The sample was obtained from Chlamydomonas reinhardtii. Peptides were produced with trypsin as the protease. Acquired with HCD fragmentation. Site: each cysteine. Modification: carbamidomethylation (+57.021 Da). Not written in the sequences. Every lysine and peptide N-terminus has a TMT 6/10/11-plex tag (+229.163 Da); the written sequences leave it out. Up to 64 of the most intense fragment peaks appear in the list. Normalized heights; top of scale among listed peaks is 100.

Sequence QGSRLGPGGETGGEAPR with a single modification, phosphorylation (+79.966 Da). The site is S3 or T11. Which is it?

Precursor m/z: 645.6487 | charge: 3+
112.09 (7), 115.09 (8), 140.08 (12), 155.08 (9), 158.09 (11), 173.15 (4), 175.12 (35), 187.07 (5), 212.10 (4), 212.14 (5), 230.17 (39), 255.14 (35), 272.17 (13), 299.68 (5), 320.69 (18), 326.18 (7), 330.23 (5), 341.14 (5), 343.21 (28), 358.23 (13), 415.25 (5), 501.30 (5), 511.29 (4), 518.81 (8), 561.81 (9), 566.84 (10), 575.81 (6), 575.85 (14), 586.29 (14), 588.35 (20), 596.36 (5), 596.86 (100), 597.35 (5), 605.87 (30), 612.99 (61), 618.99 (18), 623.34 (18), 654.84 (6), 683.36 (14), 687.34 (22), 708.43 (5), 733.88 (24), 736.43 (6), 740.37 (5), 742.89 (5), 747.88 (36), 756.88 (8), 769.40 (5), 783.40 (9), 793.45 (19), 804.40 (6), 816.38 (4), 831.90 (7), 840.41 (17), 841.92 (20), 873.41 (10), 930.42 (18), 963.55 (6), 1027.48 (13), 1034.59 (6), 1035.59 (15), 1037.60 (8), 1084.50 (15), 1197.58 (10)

site: S3 | peptide: QGS[Phospho]RLGPGGETGGEAPR. Agreement with y7 at 687.34, y10 at 930.42 and y12 at 1084.50 is found for S3 but not for T11.

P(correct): 99%
Marked peaks: 112.09 -> imm(R-NH3); 155.08 -> internal GP; 158.09 -> y1-NH3; 175.12 -> y1; 187.07 -> internal GE; 212.10 -> internal GPG; 230.17 -> tag ion; 255.14 -> y2-NH3; 272.17 -> y2; 320.69 -> b4-H3PO4++; 326.18 -> y3-NH3; 330.23 -> a1; 341.14 -> internal PGGE; 343.21 -> y3; 358.23 -> b1; 415.25 -> b2; 511.29 -> b9-H3PO4++; 575.81 -> b10-H3PO4++; 586.29 -> y6; 612.99 -> p-H3PO4+++; 654.84 -> b12-H3PO4++; 683.36 -> b13-H3PO4++; 687.34 -> y7; 740.37 -> y16-H3PO4++; 747.88 -> b14-H3PO4++; 783.40 -> b15-H3PO4++; 816.38 -> y8; 873.41 -> y9; 930.42 -> y10; 1027.48 -> y11; 1084.50 -> y12; 1197.58 -> y13